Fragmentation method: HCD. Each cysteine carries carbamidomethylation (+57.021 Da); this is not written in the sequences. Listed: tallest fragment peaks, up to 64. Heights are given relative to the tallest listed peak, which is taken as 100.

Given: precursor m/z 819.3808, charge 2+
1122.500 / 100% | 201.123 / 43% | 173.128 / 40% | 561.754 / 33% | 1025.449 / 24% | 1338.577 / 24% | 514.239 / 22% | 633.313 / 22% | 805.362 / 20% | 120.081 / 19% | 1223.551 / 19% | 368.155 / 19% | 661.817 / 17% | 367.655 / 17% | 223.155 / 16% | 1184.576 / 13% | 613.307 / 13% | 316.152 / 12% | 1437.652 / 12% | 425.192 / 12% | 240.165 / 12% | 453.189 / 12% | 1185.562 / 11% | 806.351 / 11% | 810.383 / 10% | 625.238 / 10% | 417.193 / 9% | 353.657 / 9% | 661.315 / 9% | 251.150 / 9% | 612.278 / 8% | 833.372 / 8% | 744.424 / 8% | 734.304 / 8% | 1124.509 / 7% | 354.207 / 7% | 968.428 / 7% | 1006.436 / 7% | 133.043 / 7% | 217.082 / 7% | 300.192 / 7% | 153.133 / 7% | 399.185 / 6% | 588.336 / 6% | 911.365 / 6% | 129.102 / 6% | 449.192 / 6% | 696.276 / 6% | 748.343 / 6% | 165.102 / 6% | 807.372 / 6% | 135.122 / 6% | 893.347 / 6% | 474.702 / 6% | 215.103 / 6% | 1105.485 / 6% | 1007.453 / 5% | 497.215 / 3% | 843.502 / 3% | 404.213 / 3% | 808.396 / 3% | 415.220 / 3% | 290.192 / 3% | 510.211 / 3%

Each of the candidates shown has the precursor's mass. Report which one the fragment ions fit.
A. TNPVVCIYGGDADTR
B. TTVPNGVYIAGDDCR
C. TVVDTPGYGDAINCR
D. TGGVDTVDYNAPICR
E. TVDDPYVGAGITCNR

TVVDTPGYGDAINCR, candidate C. Matched b and y ion counts: 0 for A, 1 for B, 15 for C, 0 for D and 5 for E.

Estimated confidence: near certain, 99%
Peaks accounted for: 133.043: imm(C(cam)), 173.128: a2, 201.123: b2, 215.103: int(VD), 217.082: int(DT), 300.192: b3, 316.152: int(VDT), 415.220: b4, 449.192: y3, 561.754: y10(2+), 612.278: y11(2+), 633.313: y5, 748.343: y6, 805.362: y7, 810.383: precursor-18(2+), 968.428: y8, 1025.449: y9, 1122.500: y10, 1223.551: y11, 1338.577: y12, 1437.652: y13